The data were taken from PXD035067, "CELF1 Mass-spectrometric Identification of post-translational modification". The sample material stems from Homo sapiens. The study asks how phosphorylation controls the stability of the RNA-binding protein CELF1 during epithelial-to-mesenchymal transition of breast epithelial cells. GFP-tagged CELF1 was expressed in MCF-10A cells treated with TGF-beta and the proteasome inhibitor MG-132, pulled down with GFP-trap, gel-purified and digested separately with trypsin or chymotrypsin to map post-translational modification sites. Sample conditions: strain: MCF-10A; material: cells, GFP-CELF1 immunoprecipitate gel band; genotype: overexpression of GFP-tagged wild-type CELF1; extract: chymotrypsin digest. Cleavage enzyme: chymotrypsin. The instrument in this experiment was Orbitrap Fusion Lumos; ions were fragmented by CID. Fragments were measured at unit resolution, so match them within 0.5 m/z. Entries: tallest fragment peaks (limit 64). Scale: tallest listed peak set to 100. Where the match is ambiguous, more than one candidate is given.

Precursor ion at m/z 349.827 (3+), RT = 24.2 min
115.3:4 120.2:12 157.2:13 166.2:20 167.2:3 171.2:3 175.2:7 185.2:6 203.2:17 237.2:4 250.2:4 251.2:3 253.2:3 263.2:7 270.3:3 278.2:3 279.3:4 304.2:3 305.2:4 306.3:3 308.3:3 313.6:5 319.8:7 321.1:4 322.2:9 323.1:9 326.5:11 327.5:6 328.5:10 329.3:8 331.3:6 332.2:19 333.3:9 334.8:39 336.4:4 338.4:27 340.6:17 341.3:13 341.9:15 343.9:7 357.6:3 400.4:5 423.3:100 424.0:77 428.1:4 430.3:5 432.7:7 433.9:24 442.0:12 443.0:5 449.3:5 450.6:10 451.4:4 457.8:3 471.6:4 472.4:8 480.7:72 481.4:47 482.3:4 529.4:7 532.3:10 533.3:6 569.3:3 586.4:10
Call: SDMKHWPF
Assignment confidence: 99%
Modified residues: none | Molecular formula: C49H66N12O12S | Theoretical neutral mass: 1046.4644 Da | Explained intensity: 33% | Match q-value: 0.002 | Precursor neutral mass: 1046.459 Da
Identified fragments: y6++ (423.3), y7++ (480.7), y1 (166.2), b2 (203.2), b7++ (442.0), imm(F) (120.2), y4 (586.4), a2 (175.2), y2 (263.2), y3 (449.3)